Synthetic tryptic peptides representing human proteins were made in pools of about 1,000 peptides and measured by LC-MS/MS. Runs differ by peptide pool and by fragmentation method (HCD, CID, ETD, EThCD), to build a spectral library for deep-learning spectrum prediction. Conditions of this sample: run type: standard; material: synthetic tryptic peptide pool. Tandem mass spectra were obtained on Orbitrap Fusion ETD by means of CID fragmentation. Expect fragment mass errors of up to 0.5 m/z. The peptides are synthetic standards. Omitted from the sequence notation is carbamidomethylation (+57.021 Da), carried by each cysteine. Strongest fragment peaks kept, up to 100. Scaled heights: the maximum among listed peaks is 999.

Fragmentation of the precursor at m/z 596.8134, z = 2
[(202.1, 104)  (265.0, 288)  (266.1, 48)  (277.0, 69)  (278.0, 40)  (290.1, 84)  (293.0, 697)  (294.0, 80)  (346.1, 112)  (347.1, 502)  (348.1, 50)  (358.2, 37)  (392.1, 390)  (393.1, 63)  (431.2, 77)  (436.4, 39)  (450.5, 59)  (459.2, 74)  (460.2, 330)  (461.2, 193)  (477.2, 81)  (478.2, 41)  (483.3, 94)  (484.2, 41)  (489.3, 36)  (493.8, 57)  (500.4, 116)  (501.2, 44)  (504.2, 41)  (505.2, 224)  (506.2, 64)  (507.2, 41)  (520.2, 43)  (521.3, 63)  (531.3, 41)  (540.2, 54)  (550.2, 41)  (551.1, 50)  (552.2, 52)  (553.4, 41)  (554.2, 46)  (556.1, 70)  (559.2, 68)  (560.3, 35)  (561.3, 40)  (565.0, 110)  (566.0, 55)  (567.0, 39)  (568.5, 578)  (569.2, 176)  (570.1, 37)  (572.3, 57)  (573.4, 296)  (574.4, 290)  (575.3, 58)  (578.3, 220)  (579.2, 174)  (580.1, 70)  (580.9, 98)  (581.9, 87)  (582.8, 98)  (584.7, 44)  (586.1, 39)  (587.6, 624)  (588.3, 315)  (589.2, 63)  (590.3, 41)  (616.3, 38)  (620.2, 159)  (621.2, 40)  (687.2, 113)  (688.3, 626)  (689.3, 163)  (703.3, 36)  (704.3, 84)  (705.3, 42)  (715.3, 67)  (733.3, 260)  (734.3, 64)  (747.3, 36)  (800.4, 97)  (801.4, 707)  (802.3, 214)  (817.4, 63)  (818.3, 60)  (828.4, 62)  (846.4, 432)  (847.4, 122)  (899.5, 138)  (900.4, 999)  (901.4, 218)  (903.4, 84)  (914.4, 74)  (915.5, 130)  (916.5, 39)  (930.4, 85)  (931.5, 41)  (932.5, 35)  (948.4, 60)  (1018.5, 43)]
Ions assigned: [(290.1, "y2 +N[Deamidated]R"), (347.1, "y3 +G"), (460.2, "y4 +L"), (573.4, "y5 +L"), (688.3, "y6 +D"), (801.4, "y7 +L"), (900.4, "y8 +V"), (293.0, "b2 +YE"), (392.1, "b3 +V"), (505.2, "b4 +L"), (620.2, "b5 +D"), (733.3, "b6 +L"), (846.4, "b7 +L"), (903.4, "b8 +G"), (1018.5, "b9 +N[Deamidated]"), (715.3, "b6-H2O"), (828.4, "b7-H2O"), (265.0, "a2"), (477.2, "a4"), (587.6, "parent-H2O^2"), (393.1, "b3 iso1"), (506.2, "b4 iso1"), (621.2, "b5 iso1"), (689.3, "y6 iso1"), (734.3, "b6 iso1"), (802.3, "y7 iso1"), (847.4, "b7 iso1"), (901.4, "y8 iso1")]
Possible sequences:
- YEVLDLLGN[Deamidated]R	0.99
Formula: C53H85N13O18
Mass error: -1.1 ppm
Intensity explained: 57%
Bond coverage: 8 of 9
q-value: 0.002
Precursor neutral mass: 1191.612 Da
Order not shown by the fragments: Y1-E2